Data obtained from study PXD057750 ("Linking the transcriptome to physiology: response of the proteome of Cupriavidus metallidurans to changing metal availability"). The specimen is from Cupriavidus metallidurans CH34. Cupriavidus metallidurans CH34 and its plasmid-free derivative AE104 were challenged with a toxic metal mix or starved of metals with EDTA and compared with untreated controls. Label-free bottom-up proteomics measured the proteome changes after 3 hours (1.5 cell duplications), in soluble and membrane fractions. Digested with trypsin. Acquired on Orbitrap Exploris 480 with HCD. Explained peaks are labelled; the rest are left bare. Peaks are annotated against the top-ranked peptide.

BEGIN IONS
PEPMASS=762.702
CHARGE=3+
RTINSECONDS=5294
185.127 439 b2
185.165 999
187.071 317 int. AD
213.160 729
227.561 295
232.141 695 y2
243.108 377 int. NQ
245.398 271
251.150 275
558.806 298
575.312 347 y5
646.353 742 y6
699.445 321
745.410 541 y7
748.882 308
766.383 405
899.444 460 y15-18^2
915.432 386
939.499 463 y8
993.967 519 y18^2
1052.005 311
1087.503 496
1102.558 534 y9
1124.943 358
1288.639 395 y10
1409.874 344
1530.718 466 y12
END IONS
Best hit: IADGGGEGVNQWYH[Carbamidomethyl]VALTEGR, probable
Modifications: carbamidomethylation on H14
Elemental formula: C99H148N30O33
Monoisotopic mass: 2285.0825 Da
Matched intensity: 52%
Bonds covered: 10 of 20
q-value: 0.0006
Protein's organism: Cupriavidus metallidurans
Residues whose order the peaks leave open: I1-A2, G4-V9, N10-Q11, L17-E19, G20-R21